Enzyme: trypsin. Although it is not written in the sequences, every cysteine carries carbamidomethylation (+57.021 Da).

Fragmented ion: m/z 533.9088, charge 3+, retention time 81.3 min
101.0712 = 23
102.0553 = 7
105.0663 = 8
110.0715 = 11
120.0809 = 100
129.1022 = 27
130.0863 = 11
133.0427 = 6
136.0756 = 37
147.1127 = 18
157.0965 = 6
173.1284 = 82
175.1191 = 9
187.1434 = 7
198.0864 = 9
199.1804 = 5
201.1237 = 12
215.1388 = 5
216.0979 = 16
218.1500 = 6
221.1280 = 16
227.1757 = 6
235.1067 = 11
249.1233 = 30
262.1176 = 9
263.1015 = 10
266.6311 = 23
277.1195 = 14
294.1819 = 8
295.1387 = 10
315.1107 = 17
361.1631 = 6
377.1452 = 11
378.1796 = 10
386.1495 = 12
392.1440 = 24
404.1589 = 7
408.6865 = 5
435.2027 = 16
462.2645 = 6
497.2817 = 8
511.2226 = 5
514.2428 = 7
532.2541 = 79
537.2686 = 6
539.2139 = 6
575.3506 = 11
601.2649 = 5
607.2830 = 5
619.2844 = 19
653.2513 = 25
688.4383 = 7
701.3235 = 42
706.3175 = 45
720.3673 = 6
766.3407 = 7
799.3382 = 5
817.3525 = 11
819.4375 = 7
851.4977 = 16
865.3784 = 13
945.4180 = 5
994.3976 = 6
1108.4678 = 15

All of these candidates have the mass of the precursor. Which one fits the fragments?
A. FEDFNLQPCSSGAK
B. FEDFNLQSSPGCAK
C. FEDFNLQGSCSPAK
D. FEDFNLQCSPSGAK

B, which is FEDFNLQSSPGCAK. b and y ions matched: 8 for A, 13 for B, 8 for C and 8 for D.

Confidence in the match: 99%
What each peak is: 147.1127 y1 +K | 218.1500 y2 +A | 378.1796 y3 +C | 435.2027 y4 +G | 532.2541 y5 +P | 266.6311 y5(2+) | 619.2844 y6 +S | 706.3175 y7 +S | 277.1195 b2 +FE | 392.1440 b3 +D | 539.2139 b4 +F | 653.2513 b5 +N | 766.3407 b6 +L | 129.1022 y1-H2O | 130.0863 y1-NH3 | 201.1237 y2-NH3 | 817.3525 y8-NH3 | 408.6865 y8-H2O(2+) | 249.1233 a2 | 198.0864 internal QS-H2O | 216.0979 internal QS | 235.1067 internal DF-CO | 262.1176 internal FN | 263.1015 internal DF | 315.1107 internal PGC | 377.1452 internal DFN | 386.1495 internal PGCA | 101.0712 immonium Q | 102.0553 immonium E | 120.0809 immonium F | 133.0427 immonium C(cam)